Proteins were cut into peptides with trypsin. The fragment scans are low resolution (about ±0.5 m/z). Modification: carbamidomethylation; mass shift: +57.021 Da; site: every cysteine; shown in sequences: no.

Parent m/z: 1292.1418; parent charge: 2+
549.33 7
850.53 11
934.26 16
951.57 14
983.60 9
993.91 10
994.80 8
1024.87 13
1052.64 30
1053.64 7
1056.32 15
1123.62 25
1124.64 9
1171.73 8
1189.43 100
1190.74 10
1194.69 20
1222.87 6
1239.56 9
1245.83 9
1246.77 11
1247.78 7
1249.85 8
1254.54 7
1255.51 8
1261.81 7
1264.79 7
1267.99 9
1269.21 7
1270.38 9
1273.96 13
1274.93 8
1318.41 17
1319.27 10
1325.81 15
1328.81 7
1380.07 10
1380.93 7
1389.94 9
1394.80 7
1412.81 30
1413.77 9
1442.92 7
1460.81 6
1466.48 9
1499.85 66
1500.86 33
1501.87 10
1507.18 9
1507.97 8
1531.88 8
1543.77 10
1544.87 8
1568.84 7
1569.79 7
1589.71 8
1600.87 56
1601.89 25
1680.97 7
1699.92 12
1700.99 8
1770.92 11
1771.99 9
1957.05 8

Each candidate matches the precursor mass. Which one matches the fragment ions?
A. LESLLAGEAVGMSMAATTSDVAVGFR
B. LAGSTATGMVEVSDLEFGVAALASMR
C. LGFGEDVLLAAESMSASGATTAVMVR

Choose A, LESLLAGEAVGMSMAATTSDVAVGFR. Matching b and y ions: 18 for A, 5 for B and 1 for C.

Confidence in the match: firm
Peak assignments:
549.33  y5
850.53  y8
951.57  y9
983.60  b10
1052.64  y10
1053.64  y10 isotope
1123.62  y11
1124.64  y11 isotope
1171.73  b12
1194.69  y12
1325.81  y13
1394.80  y14-H2O
1412.81  y14
1413.77  y14 isotope
1442.92  b15-H2O
1460.81  b15
1531.88  b16
1543.77  y15
1544.87  y15 isotope
1600.87  y16
1601.89  y16 isotope
1699.92  y17
1700.99  y17 isotope
1770.92  y18
1771.99  y18 isotope
1957.05  y20